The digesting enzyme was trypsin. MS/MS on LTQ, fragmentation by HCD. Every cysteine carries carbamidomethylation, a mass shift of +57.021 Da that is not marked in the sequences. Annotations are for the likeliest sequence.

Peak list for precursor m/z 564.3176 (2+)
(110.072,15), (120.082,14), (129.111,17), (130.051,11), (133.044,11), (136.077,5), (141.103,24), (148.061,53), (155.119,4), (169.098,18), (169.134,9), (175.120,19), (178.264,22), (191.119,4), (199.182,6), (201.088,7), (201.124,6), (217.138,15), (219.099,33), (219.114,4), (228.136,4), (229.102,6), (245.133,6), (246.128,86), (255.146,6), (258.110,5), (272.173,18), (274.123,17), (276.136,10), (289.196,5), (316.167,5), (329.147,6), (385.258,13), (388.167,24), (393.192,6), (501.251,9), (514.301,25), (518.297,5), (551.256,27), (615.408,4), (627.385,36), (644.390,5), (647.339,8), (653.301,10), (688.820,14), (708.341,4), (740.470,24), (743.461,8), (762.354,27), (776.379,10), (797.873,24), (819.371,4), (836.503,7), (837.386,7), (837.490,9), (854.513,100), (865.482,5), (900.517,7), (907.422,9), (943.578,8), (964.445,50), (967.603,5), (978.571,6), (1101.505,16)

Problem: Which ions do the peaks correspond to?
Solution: 133.044 [a1], 175.120 [y1], 228.136 [int. IN], 246.128 [a2], 255.146 [y2-NH3], 272.173 [y2], 274.123 [b2], 385.258 [y3], 388.167 [b3], 501.251 [b4], 514.301 [y4], 627.385 [y5], 740.470 [y6], 836.503 [y7-H2O], 837.490 [y7-NH3], 854.513 [y7], 967.603 [y8]

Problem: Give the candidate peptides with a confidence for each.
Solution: CINLLEIPR
How sure: very high

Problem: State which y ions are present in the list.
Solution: y1, y2, y3, y4, y5, y6, y7 and y8.

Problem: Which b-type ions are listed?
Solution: b2, b3 and b4.